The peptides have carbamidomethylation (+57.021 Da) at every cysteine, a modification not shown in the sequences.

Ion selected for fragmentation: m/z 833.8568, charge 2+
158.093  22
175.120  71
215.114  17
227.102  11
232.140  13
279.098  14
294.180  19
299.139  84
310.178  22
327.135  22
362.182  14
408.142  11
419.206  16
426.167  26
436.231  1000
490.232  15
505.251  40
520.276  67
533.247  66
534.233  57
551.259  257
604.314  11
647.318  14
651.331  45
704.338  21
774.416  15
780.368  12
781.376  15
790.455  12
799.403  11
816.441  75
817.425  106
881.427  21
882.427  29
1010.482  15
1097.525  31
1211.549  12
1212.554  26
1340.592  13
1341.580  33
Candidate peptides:
* YYEDSQTEPMTFR (fairly confident, 90%)
Theoretical neutral mass: 1665.6981 Da
Precursor mass error: +0.6 ppm
Backbone bonds with an ion: 7 of 12
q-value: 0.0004
Source protein: Lipocalin/cytosolic fatty-acid binding domain-containing protein (101745319, A0A8R2AL07)
Location: 196-208
Order not fixed by the main ion series: D4-S5, P9-F12
Peak annotations: a2 (299.139), y1 (175.120), y5 (651.331), y8^2+ (505.251), b2 (327.135), y1-NH3 (158.093), y7 (881.427), y11 (1340.592), y10 (1211.549), y6 (780.368)

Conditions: The biological material was derived from Bombyx mori. Cryo-milled whole animals lysed in LDS/DTT, short NuPAGE gel run, in-gel trypsin digestion, C18 StageTips; 50 cm C18 nanoLC, Orbitrap Exploris 480, positive mode, top-20 DDA; MaxQuant LFQ. Cleavage enzyme: trypsin. Peptides were fragmented with HCD and the spectra were recorded on Orbitrap Exploris 480.